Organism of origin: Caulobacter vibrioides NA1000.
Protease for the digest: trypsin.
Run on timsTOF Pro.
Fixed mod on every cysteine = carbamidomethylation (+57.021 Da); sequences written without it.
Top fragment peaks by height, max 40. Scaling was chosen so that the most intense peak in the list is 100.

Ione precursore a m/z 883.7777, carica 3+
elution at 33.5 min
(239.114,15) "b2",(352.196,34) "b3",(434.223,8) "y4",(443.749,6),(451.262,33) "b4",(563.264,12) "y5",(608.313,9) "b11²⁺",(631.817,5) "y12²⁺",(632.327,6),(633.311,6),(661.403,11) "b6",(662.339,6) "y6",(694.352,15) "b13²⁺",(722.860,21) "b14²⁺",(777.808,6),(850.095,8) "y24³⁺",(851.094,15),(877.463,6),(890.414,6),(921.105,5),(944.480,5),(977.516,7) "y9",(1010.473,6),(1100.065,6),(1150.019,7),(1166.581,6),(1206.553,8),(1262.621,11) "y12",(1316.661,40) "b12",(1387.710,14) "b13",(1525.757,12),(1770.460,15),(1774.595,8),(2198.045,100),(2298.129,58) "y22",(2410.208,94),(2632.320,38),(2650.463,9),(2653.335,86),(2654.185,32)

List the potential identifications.
THIVPISHSQDTAGPMTLTVEDTAK (99%)